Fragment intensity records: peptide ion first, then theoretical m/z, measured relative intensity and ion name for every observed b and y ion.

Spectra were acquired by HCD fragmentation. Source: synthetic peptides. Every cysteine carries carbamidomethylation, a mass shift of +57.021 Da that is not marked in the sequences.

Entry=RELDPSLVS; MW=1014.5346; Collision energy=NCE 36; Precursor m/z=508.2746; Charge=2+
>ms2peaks
106.050, 40 = y1
205.118, 190 = y2
286.151, 10 = b2
306.161, 20 = b5(2+)
349.677, 10 = b6(2+)
399.235, 30 = b3
514.262, 999 = b4
611.315, 40 = b5
698.347, 679 = b6
811.431, 819 = b7
910.499, 20 = b8

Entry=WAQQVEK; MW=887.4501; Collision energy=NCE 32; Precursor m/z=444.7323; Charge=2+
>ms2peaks
147.113, 440 = y1
258.124, 60 = b2
276.155, 180 = y2
316.174, 40 = y5(2+)
375.224, 190 = y3
386.182, 30 = b3
503.282, 140 = y4
631.341, 320 = y5
702.378, 999 = y6
742.352, 20 = b6

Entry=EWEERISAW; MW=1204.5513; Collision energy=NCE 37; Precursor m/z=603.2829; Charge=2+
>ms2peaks
205.097, 999 = y1
276.134, 190 = y2
316.129, 290 = b2
632.352, 150 = y5
730.315, 140 = b5
761.394, 380 = y6
890.437, 779 = y7
1001.469, 80 = b8

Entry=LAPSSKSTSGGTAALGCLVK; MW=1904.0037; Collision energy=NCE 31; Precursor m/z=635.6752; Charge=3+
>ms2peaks
147.113, 250 = y1
185.128, 440 = b2
246.181, 150 = y2
345.204, 100 = y6(2+)
359.265, 80 = y3
380.723, 30 = y7(2+)
416.241, 40 = y8(2+)
456.245, 10 = b5
466.765, 20 = y9(2+)
487.251, 70 = b11(2+)
519.296, 90 = y4
537.775, 30 = b12(2+)
573.293, 70 = b13(2+)
576.317, 999 = y5
608.812, 20 = b14(2+)
689.401, 679 = y6
725.390, 50 = y15(2+)
760.439, 759 = y7
768.906, 80 = y16(2+)
772.420, 20 = b8
812.422, 140 = y17(2+)
831.476, 300 = y8
860.949, 669 = y18(2+)
896.467, 60 = y19(2+)
932.523, 50 = y9
989.545, 50 = y10
1046.566, 70 = y11
1074.543, 20 = b12
1133.598, 50 = y12
1145.580, 30 = b13
1216.617, 20 = b14
1234.646, 50 = y13
1321.678, 90 = y14